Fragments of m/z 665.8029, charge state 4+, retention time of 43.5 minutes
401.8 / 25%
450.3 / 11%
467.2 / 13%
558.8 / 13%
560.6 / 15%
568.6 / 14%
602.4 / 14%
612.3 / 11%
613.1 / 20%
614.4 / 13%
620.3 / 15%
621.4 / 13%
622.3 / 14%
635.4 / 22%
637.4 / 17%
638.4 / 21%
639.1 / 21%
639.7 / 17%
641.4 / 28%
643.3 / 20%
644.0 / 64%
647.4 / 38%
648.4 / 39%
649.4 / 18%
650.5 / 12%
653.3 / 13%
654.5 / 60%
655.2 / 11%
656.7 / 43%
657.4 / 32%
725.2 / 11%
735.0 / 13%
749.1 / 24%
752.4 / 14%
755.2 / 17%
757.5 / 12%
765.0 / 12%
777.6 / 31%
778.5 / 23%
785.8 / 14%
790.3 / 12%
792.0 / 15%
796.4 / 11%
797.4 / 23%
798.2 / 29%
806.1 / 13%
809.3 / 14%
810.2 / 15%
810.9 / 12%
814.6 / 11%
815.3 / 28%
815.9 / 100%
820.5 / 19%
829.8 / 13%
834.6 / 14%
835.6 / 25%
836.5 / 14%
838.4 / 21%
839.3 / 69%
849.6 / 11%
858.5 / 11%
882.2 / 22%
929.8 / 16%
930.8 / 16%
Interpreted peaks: 777.6 b19+++, 838.4 y15++, 810.2 y14++, 752.4 y13++
Leading candidate: VNKEC(+57.02)C(+57.02)H(+57.02)GDLLEC(+57.02)ADDRAELAK
Conf.: 25%
Could also be: VNK(+57.02)EC(+57.02)C(+57.02)HGDLLEC(+57.02)ADDRAELAK (prob. 25%); VNKE(+57.02)C(+57.02)C(+57.02)HGDLLEC(+57.02)ADDRAELAK (prob. 15%); (+57.02)-VNKEC(+57.02)C(+57.02)HGDLLEC(+57.02)ADDRAELAK (prob. 15%); other (prob. 20%)
Localization is not certain.
Precursor neutral mass: 2659.182 Da

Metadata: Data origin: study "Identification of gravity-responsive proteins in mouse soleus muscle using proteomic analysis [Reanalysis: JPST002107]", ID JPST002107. The sample was obtained from Mus musculus. Sample conditions: strain: C57BL/6J; material: soleus muscle; treatment: hypergravity. The sample was digested using trypsin. Acquisition was done on LTQ Orbitrap Elite. Expect fragment mass errors of up to 0.5 m/z.